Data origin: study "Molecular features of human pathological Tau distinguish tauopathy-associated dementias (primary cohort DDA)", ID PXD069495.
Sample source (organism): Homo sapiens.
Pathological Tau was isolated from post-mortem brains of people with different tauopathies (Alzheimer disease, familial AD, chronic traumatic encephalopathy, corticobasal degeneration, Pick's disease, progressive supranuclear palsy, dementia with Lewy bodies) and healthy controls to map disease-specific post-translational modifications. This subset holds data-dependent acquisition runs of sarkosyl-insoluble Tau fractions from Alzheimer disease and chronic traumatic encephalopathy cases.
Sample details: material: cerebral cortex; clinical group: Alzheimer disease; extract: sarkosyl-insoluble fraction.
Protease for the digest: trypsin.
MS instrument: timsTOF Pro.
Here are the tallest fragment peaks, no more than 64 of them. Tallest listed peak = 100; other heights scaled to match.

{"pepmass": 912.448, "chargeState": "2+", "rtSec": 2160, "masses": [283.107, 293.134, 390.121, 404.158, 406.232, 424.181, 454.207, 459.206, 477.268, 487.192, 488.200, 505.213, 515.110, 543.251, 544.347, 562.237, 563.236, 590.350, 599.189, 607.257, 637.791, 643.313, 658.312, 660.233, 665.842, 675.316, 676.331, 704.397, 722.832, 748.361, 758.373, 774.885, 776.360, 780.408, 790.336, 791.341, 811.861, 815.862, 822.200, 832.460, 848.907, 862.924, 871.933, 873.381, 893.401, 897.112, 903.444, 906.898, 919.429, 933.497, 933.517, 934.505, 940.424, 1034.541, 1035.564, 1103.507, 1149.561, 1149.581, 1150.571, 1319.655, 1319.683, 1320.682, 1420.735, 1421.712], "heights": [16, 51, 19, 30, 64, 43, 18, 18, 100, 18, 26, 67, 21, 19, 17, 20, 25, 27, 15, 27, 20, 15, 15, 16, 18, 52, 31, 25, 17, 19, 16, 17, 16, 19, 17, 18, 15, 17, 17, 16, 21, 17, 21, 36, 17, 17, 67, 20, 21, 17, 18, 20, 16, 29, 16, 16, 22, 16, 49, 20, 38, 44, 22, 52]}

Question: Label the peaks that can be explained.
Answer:
477.268 → y5
903.444 → parent-H2O²⁺
505.213 → b5
406.232 → y4
675.316 → b7
1320.682 → y13 M+1
1319.683 → y13
873.381 → b9-H2O
404.158 → b4
1034.541 → y10
590.350 → y6
704.397 → y7
1420.735 → y14
562.237 → b6
934.505 → y9 M+1
487.192 → b5-H2O
933.497 → y9
790.336 → b8
774.885 → y15²⁺
832.460 → y8
1149.581 → y11

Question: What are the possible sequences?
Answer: GAM[+15.9949]QTGLN[+0.9840]TTQNIATGTK - 99%

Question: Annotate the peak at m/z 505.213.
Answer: The ion b5 gives the peak at m/z 505.213; it corresponds to the first 5 residues (GAMQT), charge 1+.